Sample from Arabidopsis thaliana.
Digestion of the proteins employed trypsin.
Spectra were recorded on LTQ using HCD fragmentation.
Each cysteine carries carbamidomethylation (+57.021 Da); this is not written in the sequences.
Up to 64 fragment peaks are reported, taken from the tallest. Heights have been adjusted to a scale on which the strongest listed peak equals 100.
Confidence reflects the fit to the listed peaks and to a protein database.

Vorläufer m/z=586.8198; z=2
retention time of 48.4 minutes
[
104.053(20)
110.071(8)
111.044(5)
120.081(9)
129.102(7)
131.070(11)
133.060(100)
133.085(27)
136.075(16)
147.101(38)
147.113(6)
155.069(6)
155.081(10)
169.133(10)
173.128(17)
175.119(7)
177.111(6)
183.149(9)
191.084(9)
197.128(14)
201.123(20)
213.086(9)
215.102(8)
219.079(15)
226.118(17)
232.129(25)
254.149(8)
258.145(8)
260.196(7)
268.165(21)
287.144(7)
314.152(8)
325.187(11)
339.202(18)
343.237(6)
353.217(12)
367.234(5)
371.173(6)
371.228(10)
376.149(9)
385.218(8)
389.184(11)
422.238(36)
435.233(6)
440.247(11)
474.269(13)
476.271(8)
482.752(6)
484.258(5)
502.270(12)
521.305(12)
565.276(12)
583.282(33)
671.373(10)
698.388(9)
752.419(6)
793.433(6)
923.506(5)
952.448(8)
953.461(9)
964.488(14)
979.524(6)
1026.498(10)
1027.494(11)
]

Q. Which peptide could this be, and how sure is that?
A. MSLGLPVAATVN
Probability correct: 99%

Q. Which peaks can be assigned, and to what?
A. imm(M) 104.053, y1 133.060, a2 191.084, y2-NH3 215.102, b2 219.079, y2 232.129, int. SLG 258.145, int. GLP 268.165, b3-H2O 314.152, int. PVAA 339.202, int. GLPV 367.234, b4-H2O 371.173, int. SLGL 371.228, b4 389.184, int. PVAAT 440.247, b5-H2O 484.258, b5 502.270, y7 671.373, b7 698.388, b10-H2O 923.506